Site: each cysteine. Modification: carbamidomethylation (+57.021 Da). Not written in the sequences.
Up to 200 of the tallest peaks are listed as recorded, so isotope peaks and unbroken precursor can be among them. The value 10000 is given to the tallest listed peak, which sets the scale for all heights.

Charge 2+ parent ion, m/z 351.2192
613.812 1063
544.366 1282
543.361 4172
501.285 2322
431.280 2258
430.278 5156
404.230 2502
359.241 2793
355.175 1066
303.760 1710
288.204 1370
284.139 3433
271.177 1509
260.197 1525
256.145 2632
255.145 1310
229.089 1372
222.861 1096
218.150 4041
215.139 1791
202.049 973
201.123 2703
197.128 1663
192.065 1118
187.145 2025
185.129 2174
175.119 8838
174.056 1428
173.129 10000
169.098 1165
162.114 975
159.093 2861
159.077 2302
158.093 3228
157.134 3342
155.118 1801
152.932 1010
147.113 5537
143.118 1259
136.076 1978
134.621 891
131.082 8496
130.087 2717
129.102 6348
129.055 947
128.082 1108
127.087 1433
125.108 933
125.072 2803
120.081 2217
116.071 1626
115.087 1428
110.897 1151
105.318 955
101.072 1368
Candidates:
- SALAALR (confidence 50%)
- SALAAIR (confidence 50%)
Observed mass: 700.424 Da
Peak labels for the leading candidate:
a2+	131.082
y1-NH3+	158.093
b2+	159.077
y1+	175.119
y2-NH3+	271.177
y2+	288.204
y3+	359.241
y4+	430.278
y4+ isotope	431.280
y5+	543.361
y5+ isotope	544.366

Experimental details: This one is from Drosophila melanogaster. Pull-down of protein complexes from Drosophila adult head lysates with GFP-Trap agarose or GST antibody plus Protein A/G agarose; trypsin digestion; LC-MS/MS on Q Exactive; searched against UniProt Drosophila proteins. The sample: extract: affinity pull-down. Proteins were digested with trypsin. Fragmentation was carried out by HCD, with Q Exactive as the instrument.